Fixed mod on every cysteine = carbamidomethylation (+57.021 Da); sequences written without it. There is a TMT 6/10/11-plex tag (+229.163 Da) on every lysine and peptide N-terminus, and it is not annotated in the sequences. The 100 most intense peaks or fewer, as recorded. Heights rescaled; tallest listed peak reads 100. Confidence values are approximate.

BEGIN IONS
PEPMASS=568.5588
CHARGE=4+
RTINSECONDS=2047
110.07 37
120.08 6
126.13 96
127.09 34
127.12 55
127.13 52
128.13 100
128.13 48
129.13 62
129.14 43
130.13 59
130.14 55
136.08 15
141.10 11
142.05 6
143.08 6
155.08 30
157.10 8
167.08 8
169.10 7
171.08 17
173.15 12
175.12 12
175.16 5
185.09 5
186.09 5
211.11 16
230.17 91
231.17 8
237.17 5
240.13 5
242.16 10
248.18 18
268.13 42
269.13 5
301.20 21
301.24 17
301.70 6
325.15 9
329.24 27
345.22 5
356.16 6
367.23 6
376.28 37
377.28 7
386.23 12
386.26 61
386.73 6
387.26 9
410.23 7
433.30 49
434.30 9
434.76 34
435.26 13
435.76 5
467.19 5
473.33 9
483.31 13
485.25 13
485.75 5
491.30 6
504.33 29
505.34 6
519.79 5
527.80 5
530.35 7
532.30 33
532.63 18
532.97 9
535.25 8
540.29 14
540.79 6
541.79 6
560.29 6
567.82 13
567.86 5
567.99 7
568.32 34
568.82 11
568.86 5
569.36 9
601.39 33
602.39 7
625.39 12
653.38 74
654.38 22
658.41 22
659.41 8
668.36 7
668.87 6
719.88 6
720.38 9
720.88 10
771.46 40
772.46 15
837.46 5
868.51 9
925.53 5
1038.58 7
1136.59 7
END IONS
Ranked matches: {"VGPP(ox)GPSGNAGPP(ox)GPP(ox)GPAGK": "90%"}
Chemical formula: C94[13C]8H161N25[15N]2O31; Theoretical neutral mass: 2270.2061 Da; Error: +0.0 ppm; Explained intensity: 79%; Cleavages seen: 15 of 20; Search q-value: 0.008; Protein match: Collagen alpha-1(I) chain (COL1A1, P02452); Residues: 883-903; Measured neutral mass: 2270.206 Da
Peak assignments: 126.13 (reporter ion), 127.09 (int GP-28), 127.12 (reporter ion), 127.13 (reporter ion), 128.13 (reporter ion), 128.13 (reporter ion), 129.13 (reporter ion), 129.14 (reporter ion), 130.13 (reporter ion), 130.14 (reporter ion), 141.10 (int PA-28), 143.08 (int P(ox)G-28), 155.08 (int GP), 157.10 (int PS-28), 167.08 (int PS-18), 169.10 (int PA), 171.08 (int P(ox)G), 185.09 (int PS), 186.09 (int NA), 211.11 (int PP(ox)), 230.17 (intact tag), 231.17 (intact tag M+1), 268.13 (int GPP(ox)), 269.13 (int GPP(ox) M+1), 301.20 (y4^2), 301.24 (a1), 301.70 (y4^2 M+1), 325.15 (int GPP(ox)G), 329.24 (b1), 356.16 (int PSGN), 376.28 (y1), 377.28 (y1 M+1), 386.23 (y6^2), 386.26 (b2), 386.73 (y6^2 M+1), 387.26 (b2 M+1), 433.30 (y2), 434.30 (y2 M+1), 434.76 (y7^2), 435.26 (y7^2 M+1), 435.76 (y7^2 M+2), 483.31 (b3), 504.33 (y3), 505.34 (y3 M+1), 519.79 (y9^2), 535.25 (int PP(ox)GPP(ox)G), 601.39 (y4), 602.39 (y4 M+1), 625.39 (a5), 653.38 (b5), 654.38 (b5 M+1), 658.41 (y5), 659.41 (y5 M+1), 771.46 (y6), 772.46 (y6 M+1), 837.46 (b7), 868.51 (y7), 925.53 (y8), 1038.58 (y9), 1136.59 (b11)

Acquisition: organism=Homo sapiens. Experimental condition: run type: fraction series; material: corneal stroma tissue (surgical lenticule); clinical group: myopia; tmt channels: low myopia (3 pools) and high myopia (3 pools); fraction: fraction 11. Digestion enzyme: trypsin. Peptides were fragmented with HCD and the spectra were recorded on Q Exactive.